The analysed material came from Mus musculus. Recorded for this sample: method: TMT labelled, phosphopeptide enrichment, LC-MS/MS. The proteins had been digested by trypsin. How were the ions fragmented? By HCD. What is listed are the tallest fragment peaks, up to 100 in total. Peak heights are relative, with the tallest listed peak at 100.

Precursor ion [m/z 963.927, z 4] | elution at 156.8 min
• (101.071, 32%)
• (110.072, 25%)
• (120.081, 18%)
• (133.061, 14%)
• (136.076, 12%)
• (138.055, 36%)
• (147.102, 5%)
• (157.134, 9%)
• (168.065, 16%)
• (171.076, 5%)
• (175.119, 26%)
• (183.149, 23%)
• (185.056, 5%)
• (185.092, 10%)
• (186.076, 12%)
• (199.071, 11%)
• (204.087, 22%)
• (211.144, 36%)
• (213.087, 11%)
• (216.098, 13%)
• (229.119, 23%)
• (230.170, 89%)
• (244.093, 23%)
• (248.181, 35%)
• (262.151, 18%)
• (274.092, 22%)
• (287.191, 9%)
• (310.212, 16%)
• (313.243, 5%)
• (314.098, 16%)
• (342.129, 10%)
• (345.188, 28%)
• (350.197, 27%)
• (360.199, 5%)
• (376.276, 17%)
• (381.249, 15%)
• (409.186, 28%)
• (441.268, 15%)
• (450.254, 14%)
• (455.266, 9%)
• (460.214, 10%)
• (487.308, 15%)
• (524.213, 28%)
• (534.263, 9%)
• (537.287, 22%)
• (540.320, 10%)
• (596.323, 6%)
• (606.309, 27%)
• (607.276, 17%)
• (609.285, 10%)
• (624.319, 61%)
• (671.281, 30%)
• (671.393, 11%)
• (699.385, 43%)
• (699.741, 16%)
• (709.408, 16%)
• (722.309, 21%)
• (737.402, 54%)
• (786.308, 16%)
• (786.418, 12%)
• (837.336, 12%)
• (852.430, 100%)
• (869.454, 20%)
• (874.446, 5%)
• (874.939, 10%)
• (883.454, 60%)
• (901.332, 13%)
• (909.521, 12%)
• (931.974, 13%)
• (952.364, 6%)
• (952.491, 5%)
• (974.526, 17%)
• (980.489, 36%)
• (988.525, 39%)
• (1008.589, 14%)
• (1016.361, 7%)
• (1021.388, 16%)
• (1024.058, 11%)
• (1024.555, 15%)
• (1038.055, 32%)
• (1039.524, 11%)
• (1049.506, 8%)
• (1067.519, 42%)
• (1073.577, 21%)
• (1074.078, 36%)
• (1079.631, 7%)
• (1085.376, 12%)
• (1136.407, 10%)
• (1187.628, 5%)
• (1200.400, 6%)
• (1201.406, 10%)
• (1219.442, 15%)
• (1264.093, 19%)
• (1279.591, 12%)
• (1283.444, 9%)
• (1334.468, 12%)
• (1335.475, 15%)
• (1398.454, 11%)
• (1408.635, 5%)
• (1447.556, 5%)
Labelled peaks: 175.119 = y1, 262.151 = y2, 409.186 = y3, 524.213 = y4, 671.281 = y5, 786.308 = y6, 901.332 = y7, 1016.361 = y8, 287.191 = b1, 450.254 = b2, 537.287 = b3, 624.319 = b4, 737.402 = b5, 852.430 = b6, 980.489 = b7, 1067.519 = b8, 1279.591 = b10, 1408.635 = b11, 883.454 = b12²⁺, 931.974 = b13²⁺, 988.525 = b14²⁺, 1038.055 = b15²⁺, 1073.577 = b16²⁺, 1187.628 = b18²⁺, 345.188 = y3-CH4SO, 460.214 = y4-CH4SO, 722.309 = y6-CH4SO, 837.336 = y7-CH4SO, 952.364 = y8-CH4SO, 1085.376 = y9-H3PO4, 1200.400 = y10-H3PO4, 606.309 = b4-H2O, 1049.506 = b8-H2O, 874.446 = b12-H2O²⁺, 874.939 = b12-NH3²⁺, 596.323 = a4, 709.408 = a5, 952.491 = a7, 1039.524 = a8, 183.149 = internal PL-CO, 185.092 = internal SP, 211.144 = internal PL, 213.087 = internal PD, 216.098 = internal QS, 229.119 = internal LD, 244.093 = internal DQ, 310.212 = internal PLV, 342.129 = internal PDE, 381.249 = internal PLVA, 487.308 = internal EK[TMT6plex], 699.385 = internal PDEK[TMT6plex], 909.521 = internal PDEK[TMT6plex]PL, 101.071 = imm(Q), 120.081 = imm(F), 136.076 = imm(Y), 230.170 = whole tag, 1074.078 = b16²⁺ M+1
Possible peptides:
* [TMT6plex]-GYSSLDQSPDEK[TMT6plex]PLVALDT[Phospho]DS[Phospho]DDDFDM[Oxidation]SR: 99%
Modified residues: a TMT 6/10/11-plex tag on the N-terminus, a TMT 6/10/11-plex tag on K12, phosphorylation on T19, phosphorylation on S21 and oxidation on M27 | Theoretical neutral mass: 3851.6416 Da | Matched intensity: 69% | Backbone bonds with an ion: 24 of 28 | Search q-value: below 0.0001 | Protein match: Protein FAM219A (Fam219a, Q9D772) | Protein's organism: Mus musculus | Order not shown by the fragments: P9-D10, L17-D18, T19-S21